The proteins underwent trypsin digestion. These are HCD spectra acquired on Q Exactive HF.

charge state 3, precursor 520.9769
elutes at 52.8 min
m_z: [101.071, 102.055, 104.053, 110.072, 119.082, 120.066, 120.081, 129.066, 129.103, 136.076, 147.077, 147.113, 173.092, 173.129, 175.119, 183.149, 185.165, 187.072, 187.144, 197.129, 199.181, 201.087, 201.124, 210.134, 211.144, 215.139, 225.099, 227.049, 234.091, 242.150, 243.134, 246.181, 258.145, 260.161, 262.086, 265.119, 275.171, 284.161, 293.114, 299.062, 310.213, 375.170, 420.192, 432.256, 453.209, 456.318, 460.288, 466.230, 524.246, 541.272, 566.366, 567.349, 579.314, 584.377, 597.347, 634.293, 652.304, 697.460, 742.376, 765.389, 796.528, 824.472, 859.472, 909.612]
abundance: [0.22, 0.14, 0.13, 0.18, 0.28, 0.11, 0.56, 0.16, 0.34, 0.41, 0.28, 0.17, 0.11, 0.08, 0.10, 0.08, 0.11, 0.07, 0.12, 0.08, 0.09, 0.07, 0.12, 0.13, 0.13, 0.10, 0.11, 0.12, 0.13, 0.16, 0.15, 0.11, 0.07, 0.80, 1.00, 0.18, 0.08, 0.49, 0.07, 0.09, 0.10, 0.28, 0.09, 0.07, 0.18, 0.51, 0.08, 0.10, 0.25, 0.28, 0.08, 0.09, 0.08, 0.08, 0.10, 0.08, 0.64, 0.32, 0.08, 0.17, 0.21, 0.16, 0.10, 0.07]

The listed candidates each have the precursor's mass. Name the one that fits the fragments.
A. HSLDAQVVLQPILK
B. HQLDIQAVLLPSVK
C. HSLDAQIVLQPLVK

Candidate C. Counting the matched b and y ions gives 7 for A, 2 for B and 12 for C.

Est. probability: 0.99
Peak annotations:
- imm Q, 101.071
- imm H, 110.072
- y1-18, 129.103
- y1, 147.113
- b2, 225.099
- y2, 246.181
- internal-PLV, 310.213
- b4, 453.209
- y4, 456.318
- b5, 524.246
- y5-17, 567.349
- y5, 584.377
- b6-18, 634.293
- b6, 652.304
- y6, 697.460
- b7, 765.389
- y7, 796.528
- y8, 909.612